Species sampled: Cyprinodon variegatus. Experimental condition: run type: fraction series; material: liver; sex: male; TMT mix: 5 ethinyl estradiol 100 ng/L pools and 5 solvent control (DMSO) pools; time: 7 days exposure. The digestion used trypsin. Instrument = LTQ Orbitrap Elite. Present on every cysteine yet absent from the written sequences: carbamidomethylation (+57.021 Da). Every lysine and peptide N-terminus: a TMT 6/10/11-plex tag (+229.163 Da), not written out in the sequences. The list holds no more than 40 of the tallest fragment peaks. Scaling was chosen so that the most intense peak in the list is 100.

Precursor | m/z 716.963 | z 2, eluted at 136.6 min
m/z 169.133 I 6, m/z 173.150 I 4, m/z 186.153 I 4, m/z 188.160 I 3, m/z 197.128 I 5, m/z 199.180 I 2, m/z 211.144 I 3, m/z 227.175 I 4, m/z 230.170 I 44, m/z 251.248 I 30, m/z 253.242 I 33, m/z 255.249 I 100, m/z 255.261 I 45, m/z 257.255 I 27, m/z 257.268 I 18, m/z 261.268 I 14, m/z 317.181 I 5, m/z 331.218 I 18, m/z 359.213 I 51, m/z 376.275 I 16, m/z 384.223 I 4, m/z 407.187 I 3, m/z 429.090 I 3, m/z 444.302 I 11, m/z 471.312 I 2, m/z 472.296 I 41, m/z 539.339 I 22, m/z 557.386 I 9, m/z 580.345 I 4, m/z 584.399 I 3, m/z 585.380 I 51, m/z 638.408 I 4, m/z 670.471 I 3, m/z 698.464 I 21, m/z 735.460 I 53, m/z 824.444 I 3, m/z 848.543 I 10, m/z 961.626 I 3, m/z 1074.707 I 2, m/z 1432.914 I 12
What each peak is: 376.28 y1 | 539.34 y2 | 638.41 y3 | 735.46 y4 | 848.54 y5 | 961.63 y6 | 1074.71 y7 | 359.21 b1 | 472.30 b2 | 585.38 b3 | 698.46 b4 | 331.22 a1 | 444.30 a2 | 557.39 a3 | 670.47 a4 | 1432.91 precursor | 169.13 int(PV-CO) | 197.13 int(PV) | 199.18 int(IL-CO) | 211.14 int(LP) | 227.18 int(IL) | 230.17 whole tag
Possible identities:
1) EILLPVYK (99%)
Monoisotopic mass: 1431.9107 Da | Share of listed intensity explained: 56% | Cleavages seen: 7 of 7 | Order not fixed by the main ion series: none